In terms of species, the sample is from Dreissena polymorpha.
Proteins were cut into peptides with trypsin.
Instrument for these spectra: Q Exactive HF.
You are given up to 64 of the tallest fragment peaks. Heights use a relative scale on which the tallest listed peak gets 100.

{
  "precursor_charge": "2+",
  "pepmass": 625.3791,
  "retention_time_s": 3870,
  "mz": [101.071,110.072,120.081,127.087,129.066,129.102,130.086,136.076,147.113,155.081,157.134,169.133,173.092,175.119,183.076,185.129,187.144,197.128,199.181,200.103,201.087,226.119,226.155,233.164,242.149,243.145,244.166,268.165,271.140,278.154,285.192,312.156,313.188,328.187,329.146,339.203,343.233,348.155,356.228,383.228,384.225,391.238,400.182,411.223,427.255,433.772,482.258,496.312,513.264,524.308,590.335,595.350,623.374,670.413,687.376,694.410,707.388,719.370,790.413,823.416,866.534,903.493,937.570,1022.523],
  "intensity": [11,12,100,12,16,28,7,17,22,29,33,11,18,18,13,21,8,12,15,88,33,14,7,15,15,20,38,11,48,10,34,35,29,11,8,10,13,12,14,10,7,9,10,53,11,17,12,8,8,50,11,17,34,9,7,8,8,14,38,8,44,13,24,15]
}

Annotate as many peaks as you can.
{"y1": 147.113, "y2": 244.166, "y3": 343.233, "y6": 670.413, "y8": 866.534, "y8^2": 433.772, "y9": 937.570, "b2": 129.066, "b3": 200.103, "b4": 313.188, "b5": 384.225, "y1-H2O": 129.102, "y1-NH3": 130.086, "y2-H2O": 226.155, "a2": 101.071, "a4": 285.192, "a5": 356.228, "int(GAI)": 242.149, "int(APV)": 268.165, "int(PVD)": 312.156, "int(DVI)": 328.187, "int(PVDV)": 411.223, "int(VDVI)": 427.255, "int(PVDVI)": 524.308, "int(PVDVIV)": 623.374}

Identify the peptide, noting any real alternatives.
AGAIAPVDVIVPK (secure, 99%)
Further peaks fit a co-eluting peptide: EAFLAEAQIMK [z=2] - b2 201.087, y2 278.154, b3 348.155, y3 391.238, y5 590.335, y7 790.413, y8 903.493